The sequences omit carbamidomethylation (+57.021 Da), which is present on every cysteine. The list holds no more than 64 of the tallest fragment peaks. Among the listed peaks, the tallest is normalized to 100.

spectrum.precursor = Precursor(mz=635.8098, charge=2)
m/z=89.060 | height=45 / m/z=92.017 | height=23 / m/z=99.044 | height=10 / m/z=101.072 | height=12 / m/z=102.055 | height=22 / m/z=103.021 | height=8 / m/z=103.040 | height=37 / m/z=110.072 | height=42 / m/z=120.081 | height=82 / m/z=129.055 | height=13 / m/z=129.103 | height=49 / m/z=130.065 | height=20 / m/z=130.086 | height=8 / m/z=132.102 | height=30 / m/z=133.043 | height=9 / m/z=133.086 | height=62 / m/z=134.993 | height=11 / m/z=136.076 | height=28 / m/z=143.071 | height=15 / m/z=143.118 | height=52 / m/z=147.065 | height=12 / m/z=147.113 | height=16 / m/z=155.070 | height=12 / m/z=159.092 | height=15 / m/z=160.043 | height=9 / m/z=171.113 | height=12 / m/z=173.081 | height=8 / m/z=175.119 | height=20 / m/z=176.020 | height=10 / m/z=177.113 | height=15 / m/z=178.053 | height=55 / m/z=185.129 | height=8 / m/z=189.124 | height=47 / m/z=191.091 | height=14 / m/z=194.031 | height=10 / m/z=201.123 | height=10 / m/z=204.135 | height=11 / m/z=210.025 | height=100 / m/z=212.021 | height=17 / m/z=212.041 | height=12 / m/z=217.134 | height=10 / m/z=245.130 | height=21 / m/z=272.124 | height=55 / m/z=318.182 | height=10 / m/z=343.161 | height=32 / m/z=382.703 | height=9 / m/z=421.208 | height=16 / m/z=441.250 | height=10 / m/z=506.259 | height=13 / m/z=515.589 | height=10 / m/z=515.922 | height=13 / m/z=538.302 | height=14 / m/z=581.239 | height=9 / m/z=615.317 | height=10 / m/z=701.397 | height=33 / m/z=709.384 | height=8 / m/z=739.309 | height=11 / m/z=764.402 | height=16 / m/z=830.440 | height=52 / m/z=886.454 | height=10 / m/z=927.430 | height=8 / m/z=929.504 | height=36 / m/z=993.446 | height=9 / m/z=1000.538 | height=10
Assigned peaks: y1 132.10; y2 189.12; y9 927.43; b2 245.13; b4 441.25; b5 538.30; b7 764.40; y2-H2O 171.11; b9-H2O 993.45; a2 217.13; Imm-E 102.06; Imm-F 120.08; Imm-C(cam) 133.04
Top candidate: FPVPPPECSAGI
How sure: confident, 99%
Also possible: none found
Precursor error: -1.0 ppm; Cleavages seen: 7 of 11; Measured neutral mass: 1269.605 Da

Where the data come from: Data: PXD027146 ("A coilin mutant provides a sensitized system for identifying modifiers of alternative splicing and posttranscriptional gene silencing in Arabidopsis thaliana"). Sample species: Arabidopsis thaliana. Cleaved with trypsin. Tandem mass spectra were obtained on Q Exactive by means of HCD fragmentation.